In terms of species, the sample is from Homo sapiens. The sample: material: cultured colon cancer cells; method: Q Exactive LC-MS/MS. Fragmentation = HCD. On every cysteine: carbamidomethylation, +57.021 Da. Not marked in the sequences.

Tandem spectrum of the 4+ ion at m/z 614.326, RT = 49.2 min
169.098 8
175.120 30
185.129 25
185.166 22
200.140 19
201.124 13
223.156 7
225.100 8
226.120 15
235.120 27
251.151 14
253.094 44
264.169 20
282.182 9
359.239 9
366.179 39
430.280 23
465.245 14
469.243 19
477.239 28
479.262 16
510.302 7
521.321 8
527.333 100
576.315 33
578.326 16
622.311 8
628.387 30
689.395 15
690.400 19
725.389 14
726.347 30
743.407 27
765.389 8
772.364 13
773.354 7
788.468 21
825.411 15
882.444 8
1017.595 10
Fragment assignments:
y5	527.333
int DH	253.094
int LDH	366.179
y6	628.387
y1	175.120
y7	743.407
int PH	235.120
int AL	185.129
y4	430.280
a2	185.166
b7	788.468
y5++	264.169
int LDHL	479.262
b5	578.326
y15-NH3++	825.411
y7-H2O	725.389
int HL	251.151
b4	465.245
y3	359.239
int PAL	282.182
int DH-CO	225.100
int PA	169.098
y14++	765.389
y16++	882.444
y5-NH3	510.302
int HL-CO	223.156
Peptide matches:
#1 VLDHLLPHTQNAEDKDTPALAR [0.99]
Molecular formula: C106H172N32O35
Backbone bonds with an ion: 11 of 21
Organism: Homo sapiens
Measured neutral mass: 2453.275 Da
Order taken from the database: V1-H4, T9-K15, L20-A21